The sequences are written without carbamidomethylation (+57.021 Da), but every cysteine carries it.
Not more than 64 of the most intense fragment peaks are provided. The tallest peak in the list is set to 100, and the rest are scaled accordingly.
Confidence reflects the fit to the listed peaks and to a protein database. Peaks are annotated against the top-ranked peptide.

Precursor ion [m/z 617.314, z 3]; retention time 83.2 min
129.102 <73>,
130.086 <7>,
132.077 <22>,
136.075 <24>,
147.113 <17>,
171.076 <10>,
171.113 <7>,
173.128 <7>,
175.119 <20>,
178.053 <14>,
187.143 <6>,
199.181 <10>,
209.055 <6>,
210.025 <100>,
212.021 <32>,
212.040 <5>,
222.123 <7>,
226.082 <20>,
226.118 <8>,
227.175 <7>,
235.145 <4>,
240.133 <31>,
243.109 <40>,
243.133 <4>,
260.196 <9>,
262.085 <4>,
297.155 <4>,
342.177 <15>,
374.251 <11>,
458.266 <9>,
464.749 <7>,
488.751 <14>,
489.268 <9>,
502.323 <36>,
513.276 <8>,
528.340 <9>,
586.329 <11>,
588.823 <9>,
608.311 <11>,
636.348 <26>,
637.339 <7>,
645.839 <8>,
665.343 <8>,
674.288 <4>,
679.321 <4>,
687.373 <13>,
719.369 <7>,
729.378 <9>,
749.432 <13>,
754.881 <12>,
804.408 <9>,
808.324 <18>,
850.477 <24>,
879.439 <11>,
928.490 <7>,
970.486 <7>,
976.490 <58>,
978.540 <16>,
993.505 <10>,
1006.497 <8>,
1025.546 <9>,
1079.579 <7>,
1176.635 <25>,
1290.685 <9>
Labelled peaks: y1 = 175.119, b2-NH3 = 226.082, b2 = 243.109, b3 = 342.177, y3 = 374.251, y10^2+ = 588.823, y5 = 636.348, y11-NH3^2+ = 637.339, y11^2+ = 645.839, b6 = 674.288, y12^2+ = 719.369, y6 = 749.432, y13^2+ = 754.881, y14^2+ = 804.408, y7 = 850.477, y8 = 978.540, y9 = 1079.579, y10 = 1176.635, y11 = 1290.685
Interpretation: NQVAM[Oxidation]NPTQTIFDAKR
Conf.: 0.99
PTMs: oxidation on M5
Chemical formula: C78H128N24O26S
Theoretical neutral mass: 1848.9152 Da
Share of listed intensity explained: 29%
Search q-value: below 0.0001
Organism: Drosophila melanogaster
Measured neutral mass: 1848.920 Da
Residues whose order the peaks leave open: N1-Q2, F12-D13, A14-K15

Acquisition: The specimen is from Drosophila melanogaster. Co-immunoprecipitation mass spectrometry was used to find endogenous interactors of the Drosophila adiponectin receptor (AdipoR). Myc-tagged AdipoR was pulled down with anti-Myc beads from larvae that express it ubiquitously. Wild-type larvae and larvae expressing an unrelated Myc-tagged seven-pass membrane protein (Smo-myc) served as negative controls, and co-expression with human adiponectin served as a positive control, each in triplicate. Experimental condition: material: whole larvae lysate; extract: anti-Myc immunoprecipitation. The proteins underwent trypsin digestion. Data were collected on Q Exactive.